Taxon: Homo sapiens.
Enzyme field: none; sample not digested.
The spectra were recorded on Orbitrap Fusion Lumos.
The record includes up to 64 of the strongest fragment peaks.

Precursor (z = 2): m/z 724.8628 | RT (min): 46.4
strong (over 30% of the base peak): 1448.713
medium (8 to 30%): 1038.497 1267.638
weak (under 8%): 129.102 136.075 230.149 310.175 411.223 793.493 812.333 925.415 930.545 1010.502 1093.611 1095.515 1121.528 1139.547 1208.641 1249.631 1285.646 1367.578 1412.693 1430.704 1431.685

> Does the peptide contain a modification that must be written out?
Yes, it bears cyclisation to pyroglutamate on the N-terminus.

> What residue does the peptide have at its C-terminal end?
The residue is tyrosine (Y).

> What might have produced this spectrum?
(-17.03)-QEDYHRLLTKY
Match probability: 99%

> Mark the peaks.
136.075 -> Y immonium | 310.175 -> y2 | 411.223 -> y3 | 793.493 -> y6 | 812.333 -> b6 | 925.415 -> b7 | 930.545 -> y7 | 1010.502 -> a8 | 1038.497 -> b8 | 1093.611 -> y8 | 1121.528 -> b9-H2O | 1139.547 -> b9 | 1208.641 -> y9 | 1249.631 -> b10-H2O | 1267.638 -> b10 | 1448.713 -> precursor